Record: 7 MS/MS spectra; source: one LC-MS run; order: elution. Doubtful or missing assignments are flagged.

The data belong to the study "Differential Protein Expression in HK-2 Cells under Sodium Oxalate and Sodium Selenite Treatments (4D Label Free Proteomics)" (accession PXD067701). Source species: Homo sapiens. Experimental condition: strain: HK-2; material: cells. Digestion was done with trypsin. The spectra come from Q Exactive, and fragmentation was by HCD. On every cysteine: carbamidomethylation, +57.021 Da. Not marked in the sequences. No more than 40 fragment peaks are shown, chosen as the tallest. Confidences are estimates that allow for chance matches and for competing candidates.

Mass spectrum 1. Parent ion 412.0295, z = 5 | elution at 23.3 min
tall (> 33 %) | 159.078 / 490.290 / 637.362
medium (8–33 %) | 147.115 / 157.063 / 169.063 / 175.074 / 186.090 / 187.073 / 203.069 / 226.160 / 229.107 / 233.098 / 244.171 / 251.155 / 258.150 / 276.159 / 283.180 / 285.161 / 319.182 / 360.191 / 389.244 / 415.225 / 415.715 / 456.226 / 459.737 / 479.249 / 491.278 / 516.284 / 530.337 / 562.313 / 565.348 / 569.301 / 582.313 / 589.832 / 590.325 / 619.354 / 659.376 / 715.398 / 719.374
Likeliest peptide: TGQPMIHIYLDKETGKPK, 90%
Calculated monoisotopic mass: 2055.0823 Da; Bonds covered: 6 of 17
Ion assignments:
147.115 y1+
244.171 y2+
530.337 y5+
659.376 y6+
589.832 y10++
159.078 b2+
226.160 y2-H2O+
637.362 y11-H2O++
569.301 b10-NH3++
283.180 int(GKP)
479.249 int(PMIH)

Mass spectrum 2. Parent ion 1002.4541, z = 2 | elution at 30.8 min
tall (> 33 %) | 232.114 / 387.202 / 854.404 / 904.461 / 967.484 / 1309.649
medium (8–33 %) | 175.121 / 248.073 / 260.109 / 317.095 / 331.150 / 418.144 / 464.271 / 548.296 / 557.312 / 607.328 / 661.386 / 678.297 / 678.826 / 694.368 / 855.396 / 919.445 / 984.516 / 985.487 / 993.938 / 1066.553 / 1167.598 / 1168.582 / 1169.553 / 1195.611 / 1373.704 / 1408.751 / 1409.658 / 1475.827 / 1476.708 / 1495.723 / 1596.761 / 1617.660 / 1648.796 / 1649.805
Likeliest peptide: SCCTSVNEVICHGIPDR, 99%
Calculated monoisotopic mass: 2002.8659 Da; Bonds covered: 11 of 16
Ion assignments:
175.121 y1+
387.202 y3+
557.312 y5+
694.368 y6+
854.404 y7+
967.484 y8+
1066.553 y9+
1195.611 y10+
1309.649 y11+
1495.723 y13+
248.073 b2+
993.938 precursor-NH3++

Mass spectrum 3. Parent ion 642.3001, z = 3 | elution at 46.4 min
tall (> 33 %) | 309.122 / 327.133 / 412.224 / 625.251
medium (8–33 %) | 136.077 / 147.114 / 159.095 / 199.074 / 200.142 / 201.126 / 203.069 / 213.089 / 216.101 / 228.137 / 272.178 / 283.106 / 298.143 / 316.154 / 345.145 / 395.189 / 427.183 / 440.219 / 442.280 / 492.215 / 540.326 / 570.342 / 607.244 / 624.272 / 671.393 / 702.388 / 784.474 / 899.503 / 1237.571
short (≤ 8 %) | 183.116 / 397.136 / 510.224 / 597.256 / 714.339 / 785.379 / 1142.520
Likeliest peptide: ICEVWACNLDEEMKK, 60%
Ion assignments:
147.114 y1+
1237.571 y10+

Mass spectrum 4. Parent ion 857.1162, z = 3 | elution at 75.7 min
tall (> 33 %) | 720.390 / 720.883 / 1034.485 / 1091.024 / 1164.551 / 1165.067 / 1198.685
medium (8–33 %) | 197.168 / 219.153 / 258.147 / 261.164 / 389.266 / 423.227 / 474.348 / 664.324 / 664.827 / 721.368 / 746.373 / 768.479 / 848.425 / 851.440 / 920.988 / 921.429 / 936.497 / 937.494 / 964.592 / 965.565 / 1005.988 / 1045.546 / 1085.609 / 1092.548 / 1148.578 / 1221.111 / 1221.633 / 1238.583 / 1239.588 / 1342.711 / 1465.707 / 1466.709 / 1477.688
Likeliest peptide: KLFIGGLSFETTDDSLREHFEK, 90%
Calculated monoisotopic mass: 2568.2860 Da; Bonds covered: 8 of 21
Ion assignments:
423.227 y3+
1045.546 y8+
1477.688 y12+
1005.988 y17++
1034.485 y18++
1091.024 y19++
1164.551 y20++
1221.111 y21++
258.147 y2-H2O+
851.440 precursor-NH3+++

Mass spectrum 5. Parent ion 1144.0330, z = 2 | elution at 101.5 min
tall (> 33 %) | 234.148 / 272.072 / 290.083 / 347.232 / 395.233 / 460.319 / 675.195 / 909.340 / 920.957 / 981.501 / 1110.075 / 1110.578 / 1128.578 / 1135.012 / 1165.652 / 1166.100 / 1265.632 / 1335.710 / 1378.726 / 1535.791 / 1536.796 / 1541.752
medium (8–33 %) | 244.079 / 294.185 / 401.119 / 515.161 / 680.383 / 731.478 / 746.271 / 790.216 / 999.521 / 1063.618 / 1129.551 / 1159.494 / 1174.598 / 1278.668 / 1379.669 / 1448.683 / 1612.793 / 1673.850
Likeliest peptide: ESDDPMAYIHFTAEGEVTFK, 90%
Calculated monoisotopic mass: 2286.0151 Da; Bonds covered: 9 of 19
Ion assignments:
294.185 y2+
395.233 y3+
981.501 y9+
1128.578 y10+
1265.632 y11+
1378.726 y12+
1541.752 y13+
1612.793 y14+
920.957 y16++
746.271 b7+
909.340 b8+
1159.494 b10+
1110.578 y10-H2O+
1135.012 precursor-H2O++

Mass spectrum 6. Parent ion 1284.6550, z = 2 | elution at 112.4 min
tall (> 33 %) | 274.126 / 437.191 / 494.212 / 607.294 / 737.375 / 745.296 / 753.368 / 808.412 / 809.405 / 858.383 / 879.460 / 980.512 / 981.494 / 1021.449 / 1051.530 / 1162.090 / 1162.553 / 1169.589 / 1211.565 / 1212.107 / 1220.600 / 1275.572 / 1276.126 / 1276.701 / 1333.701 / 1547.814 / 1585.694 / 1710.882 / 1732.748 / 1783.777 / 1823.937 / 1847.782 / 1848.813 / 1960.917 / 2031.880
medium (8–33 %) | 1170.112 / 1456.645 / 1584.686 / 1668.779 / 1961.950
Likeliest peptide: DDEFTHLYTLIVRPDNTYEVK, 90%
Calculated monoisotopic mass: 2567.2544 Da; Bonds covered: 7 of 20
Ion assignments:
753.368 y6+
1220.600 y10+
1333.701 y11+
1547.814 y13+
1710.882 y14+
1169.589 y19++
1211.565 b20++

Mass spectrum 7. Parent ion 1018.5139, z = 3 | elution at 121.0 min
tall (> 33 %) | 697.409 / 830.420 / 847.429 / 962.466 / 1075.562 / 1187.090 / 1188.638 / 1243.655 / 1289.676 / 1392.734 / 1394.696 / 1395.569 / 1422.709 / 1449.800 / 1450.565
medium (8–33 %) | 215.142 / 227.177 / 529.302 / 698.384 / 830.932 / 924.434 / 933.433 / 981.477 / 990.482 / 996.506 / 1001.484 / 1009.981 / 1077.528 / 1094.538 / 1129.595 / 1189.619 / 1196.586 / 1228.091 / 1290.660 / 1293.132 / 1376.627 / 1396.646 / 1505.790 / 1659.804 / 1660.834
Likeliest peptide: ILEDEPHSKDETPLCTLLDWQDSLAK, 90%
Calculated monoisotopic mass: 3052.4699 Da; Bonds covered: 7 of 25
Ion assignments:
847.429 y7+
962.466 y8+
1075.562 y9+
1188.638 y10+
1289.676 y11+
830.420 y14++
227.177 b2+
933.433 b16++
1376.627 b12-H2O+
924.434 b16-H2O++
981.477 b17-NH3++